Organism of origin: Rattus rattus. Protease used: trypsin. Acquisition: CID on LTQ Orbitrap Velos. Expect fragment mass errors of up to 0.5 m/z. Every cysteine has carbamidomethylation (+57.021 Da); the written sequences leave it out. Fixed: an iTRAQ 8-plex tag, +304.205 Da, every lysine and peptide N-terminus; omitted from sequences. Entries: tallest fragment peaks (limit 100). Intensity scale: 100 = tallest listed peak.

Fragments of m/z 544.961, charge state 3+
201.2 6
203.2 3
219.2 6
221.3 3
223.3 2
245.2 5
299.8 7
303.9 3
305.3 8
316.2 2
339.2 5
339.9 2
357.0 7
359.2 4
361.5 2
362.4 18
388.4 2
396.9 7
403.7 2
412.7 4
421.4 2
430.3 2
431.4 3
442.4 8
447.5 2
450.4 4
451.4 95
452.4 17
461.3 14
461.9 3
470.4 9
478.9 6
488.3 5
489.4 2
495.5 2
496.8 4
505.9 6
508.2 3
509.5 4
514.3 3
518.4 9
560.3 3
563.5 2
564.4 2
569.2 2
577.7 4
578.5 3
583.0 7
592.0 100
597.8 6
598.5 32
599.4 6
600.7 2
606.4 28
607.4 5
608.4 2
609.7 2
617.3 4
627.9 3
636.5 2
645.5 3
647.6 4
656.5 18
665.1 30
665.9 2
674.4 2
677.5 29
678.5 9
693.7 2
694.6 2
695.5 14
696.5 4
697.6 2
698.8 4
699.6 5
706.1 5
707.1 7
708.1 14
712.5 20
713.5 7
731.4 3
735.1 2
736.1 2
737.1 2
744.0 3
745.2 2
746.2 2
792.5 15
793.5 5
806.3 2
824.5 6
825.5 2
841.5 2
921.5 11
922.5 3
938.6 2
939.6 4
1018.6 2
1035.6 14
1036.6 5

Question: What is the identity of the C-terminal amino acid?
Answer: Lysine (K)

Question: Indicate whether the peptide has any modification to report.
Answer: No.

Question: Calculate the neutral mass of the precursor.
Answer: Taking the proton mass 1.00728 off the m/z and then multiplying by 3 gives 1631.861 Da.

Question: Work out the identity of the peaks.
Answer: b(1) at 362.4, y(4)++ at 421.4, a(2) at 431.4, y(1) at 451.4, y(1) isotope at 452.4, b(6)++ at 461.3, y(5)++ at 478.9, y(6)++ at 514.3, b(7)++ at 518.4, b(8)++ at 592.0, y(2) at 598.5, y(2) isotope at 599.4, b(3) at 606.4, b(3) isotope at 607.4, y(8)++ at 636.5, b(4) at 677.5, b(4) isotope at 678.5, y(3)-NH3 at 695.5, y(3)-NH3 isotope at 696.5, y(3) at 712.5, y(3) isotope at 713.5, b(5) at 792.5, b(5) isotope at 793.5, y(4) at 841.5, b(6) at 921.5, b(6) isotope at 922.5, b(7) at 1035.6, b(7) isotope at 1036.6

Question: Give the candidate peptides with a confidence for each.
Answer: GPFADENFK
How sure: fairly confident, 90%

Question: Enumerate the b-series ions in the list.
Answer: b1, b3, b4, b5, b6, b7 and b8.

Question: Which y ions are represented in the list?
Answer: y1, y2, y3, y4, y5, y6 and y8.

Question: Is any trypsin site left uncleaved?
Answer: None present.

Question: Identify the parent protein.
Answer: Peptidyl-prolyl cis-trans isomerase (Ppih, A0A8I5Y5S4, Rattus norvegicus), residues 90 to 98.